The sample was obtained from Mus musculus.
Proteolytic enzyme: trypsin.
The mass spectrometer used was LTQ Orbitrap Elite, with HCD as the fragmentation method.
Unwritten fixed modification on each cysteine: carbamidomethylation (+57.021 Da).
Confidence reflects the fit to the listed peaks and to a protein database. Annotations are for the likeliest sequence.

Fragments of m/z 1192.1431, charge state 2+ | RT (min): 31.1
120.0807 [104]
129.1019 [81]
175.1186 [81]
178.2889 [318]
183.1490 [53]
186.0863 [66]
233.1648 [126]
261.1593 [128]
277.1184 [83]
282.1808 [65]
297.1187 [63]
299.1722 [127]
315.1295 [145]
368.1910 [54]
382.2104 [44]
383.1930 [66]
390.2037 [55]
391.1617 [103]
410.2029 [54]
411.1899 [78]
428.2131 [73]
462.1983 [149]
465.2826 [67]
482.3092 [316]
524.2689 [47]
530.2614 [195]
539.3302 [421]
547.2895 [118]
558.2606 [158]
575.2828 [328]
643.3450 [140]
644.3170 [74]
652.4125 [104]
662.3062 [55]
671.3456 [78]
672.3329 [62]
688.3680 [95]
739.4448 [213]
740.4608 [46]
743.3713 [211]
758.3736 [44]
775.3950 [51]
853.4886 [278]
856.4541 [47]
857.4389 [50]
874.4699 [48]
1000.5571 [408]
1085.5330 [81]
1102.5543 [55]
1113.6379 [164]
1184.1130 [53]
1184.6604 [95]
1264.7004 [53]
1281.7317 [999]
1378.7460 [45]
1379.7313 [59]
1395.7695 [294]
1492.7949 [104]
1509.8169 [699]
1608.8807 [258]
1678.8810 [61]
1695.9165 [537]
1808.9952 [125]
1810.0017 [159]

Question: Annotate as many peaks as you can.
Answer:
| m/z | ion |
|---|---|
| 175.12 | y(1) |
| 482.31 | y(4) |
| 539.33 | y(5) |
| 652.41 | y(6) |
| 739.44 | y(7) |
| 853.49 | y(8) |
| 1000.56 | y(9) |
| 1113.64 | y(10) |
| 1281.73 | y(12) |
| 1395.77 | y(13) |
| 1509.82 | y(14) |
| 1608.88 | y(15) |
| 1695.92 | y(16) |
| 1809.00 | y(17) |
| 261.16 | b(2) |
| 390.20 | b(3) |
| 575.28 | b(5) |
| 688.37 | b(6) |
| 775.40 | b(7) |
| 874.47 | b(8) |
| 1102.55 | b(10) |
| 465.28 | y(4)-NH3 |
| 1264.70 | y(12)-NH3 |
| 1378.75 | y(13)-NH3 |
| 1492.79 | y(14)-NH3 |
| 1678.88 | y(16)-NH3 |
| 558.26 | b(5)-NH3 |
| 671.35 | b(6)-NH3 |
| 758.37 | b(7)-NH3 |
| 856.45 | b(8)-H2O |
| 857.44 | b(8)-NH3 |
| 1085.53 | b(10)-NH3 |
| 233.16 | a(2) |
| 547.29 | a(5) |
| 186.09 | int. NA |
| 277.12 | int. FE |
| 282.18 | int. PAL |
| 297.12 | int. ENA-H2O |
| 299.17 | int. NAL |
| 315.13 | int. ENA |
| 391.16 | int. FEN |
| 428.21 | int. ENAL |
| 462.20 | int. FENA |
| 120.08 | Imm-F |
| 1810.00 | y(17) M+1 |

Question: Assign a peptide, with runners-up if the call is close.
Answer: LFENALSVNNPALFNSLGPPLR [99%]